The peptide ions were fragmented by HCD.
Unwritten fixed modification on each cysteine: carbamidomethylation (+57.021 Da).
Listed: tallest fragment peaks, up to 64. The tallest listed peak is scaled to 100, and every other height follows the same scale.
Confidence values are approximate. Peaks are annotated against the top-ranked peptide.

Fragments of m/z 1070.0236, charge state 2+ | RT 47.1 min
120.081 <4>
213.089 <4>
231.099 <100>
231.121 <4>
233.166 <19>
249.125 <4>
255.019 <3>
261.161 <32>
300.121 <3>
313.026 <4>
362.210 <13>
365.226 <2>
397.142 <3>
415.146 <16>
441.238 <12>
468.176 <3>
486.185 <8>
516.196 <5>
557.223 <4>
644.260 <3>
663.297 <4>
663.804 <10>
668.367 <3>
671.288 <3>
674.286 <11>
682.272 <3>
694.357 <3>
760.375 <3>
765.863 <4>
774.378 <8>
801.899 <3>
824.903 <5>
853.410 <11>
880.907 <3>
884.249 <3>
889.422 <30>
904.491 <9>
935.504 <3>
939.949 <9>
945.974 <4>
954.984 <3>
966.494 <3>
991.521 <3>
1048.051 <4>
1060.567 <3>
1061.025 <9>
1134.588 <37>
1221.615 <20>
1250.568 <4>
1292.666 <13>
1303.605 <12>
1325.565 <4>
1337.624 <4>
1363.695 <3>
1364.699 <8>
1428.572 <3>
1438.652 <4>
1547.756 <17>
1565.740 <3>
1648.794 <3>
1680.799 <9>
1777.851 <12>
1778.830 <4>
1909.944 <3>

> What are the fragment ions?
y2 +PD: 231.10
y4 +PL: 441.24
y8: 853.41
y9 +L: 966.49
y11 +PA: 1134.59
y12 +S: 1221.62
y13 +A: 1292.67
y14 +A: 1363.70
y16 +SD: 1565.74
y17 +D: 1680.80
y18 +P: 1777.85
y18^2+: 889.42
y19^2+ +T: 939.95
b2 +IF: 261.16
b3 +T: 362.21
b19^2+: 954.98
y2-H2O: 213.09
y16-H2O: 1547.76
y16-H2O^2+: 774.38
b19-H2O^2+: 945.97
a2: 233.17
precursor-H2O^2+: 1061.03
internal FT: 249.13
internal PDS: 300.12
internal PDSD: 415.15
internal PDSDA: 486.19
internal PDSDAA: 557.22
immonium F: 120.08

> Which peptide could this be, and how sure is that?
IFTPDSDAASPALHSTSPLPD (prob. 0.99)

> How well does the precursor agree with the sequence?
Compared with the calculated m/z (1070.0157), the error amounts to +7.4 ppm.

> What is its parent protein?
Down syndrome critical region protein 4 (DSCR4, P56555), residues 14 to 34.